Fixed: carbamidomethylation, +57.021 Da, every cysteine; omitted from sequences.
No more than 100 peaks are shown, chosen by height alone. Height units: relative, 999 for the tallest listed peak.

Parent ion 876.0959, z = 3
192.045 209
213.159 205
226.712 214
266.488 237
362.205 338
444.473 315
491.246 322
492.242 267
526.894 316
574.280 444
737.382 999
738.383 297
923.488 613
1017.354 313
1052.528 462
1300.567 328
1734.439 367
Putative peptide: GVTTTNPLDEQEAAFESVFVETNK (fairly high)
Precursor mass error: +8.1 ppm
Explained intensity: 56%
Backbone bonds with an ion: 6 of 23
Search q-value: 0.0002
From protein: Peroxisomal membrane protein PEX13 (Pex13, Q9D0K1)
Residues: 365-388
Neutral mass: 2625.266 Da
Residues the ladder does not order: G1-N6, P7-F15, S17-V18, F19-V20, T22-K24
Peak assignments: y3 = 362.205, y4 = 491.246, b6 = 574.280, y6 = 737.382, y6 M+1 = 738.383, y8 = 923.488, y9 = 1052.528

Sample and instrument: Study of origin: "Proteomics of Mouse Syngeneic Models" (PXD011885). The origin of the sample is Mus musculus. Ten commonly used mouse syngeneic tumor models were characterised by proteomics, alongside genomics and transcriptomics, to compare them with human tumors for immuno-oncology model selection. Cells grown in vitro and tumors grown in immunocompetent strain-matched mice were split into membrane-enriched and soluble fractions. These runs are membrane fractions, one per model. The sample: strain: RENCA; tumor type: renal cancer; extract: membrane-enriched fraction. Protease for the digest: trypsin. Spectra from Q Exactive, fragmentation method HCD.